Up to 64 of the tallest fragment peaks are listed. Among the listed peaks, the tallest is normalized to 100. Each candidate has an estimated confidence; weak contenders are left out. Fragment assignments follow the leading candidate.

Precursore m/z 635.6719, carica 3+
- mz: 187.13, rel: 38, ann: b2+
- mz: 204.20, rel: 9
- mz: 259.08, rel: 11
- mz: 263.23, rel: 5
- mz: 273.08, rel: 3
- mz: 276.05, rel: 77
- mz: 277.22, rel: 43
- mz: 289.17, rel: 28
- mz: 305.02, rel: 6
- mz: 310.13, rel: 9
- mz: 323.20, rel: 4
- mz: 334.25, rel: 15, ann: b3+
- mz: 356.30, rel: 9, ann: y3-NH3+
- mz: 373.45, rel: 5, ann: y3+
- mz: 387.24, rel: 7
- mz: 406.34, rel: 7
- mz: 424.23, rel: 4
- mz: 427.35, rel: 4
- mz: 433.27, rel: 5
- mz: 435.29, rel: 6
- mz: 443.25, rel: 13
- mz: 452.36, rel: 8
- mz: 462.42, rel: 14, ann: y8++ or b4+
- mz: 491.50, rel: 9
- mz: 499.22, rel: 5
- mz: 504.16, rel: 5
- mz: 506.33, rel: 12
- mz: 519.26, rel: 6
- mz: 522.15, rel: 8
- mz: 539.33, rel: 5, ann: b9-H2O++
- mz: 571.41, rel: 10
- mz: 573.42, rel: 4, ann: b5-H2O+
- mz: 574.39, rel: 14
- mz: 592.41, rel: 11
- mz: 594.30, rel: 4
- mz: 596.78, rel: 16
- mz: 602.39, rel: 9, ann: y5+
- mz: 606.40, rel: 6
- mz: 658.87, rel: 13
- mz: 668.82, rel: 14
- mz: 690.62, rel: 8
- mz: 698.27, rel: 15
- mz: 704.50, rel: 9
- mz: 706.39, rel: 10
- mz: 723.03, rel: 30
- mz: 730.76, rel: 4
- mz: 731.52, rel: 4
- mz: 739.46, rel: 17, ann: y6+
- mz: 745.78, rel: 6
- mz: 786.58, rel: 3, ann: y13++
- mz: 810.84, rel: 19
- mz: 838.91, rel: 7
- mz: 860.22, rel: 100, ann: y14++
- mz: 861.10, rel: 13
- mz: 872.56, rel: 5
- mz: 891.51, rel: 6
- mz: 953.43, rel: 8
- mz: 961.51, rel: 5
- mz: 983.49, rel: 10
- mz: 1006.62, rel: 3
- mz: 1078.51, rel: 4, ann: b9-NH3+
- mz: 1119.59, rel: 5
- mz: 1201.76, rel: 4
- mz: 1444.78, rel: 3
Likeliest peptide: SVFQENYNLAHTQLLK
Estimated confidence: almost certain, 99%
Chemical formula: C86H133N23O26
Theoretical neutral mass: 1903.9792 Da
Matched intensity: 29%
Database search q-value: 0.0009
Order not fixed by the main ion series: S1-V2, Q4-A10, T12-Q13, L14-K16

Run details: Origin (species): Leishmania donovani. The sample: strain: HU3; material: promastigote cells; time: mid-logarithmic growth phase; medium: RPMI with 10% fetal bovine serum and hemin. Proteins were subjected to digestion with trypsin. Which instrument? LTQ Orbitrap Velos. Fragment tolerance: 0.5 m/z.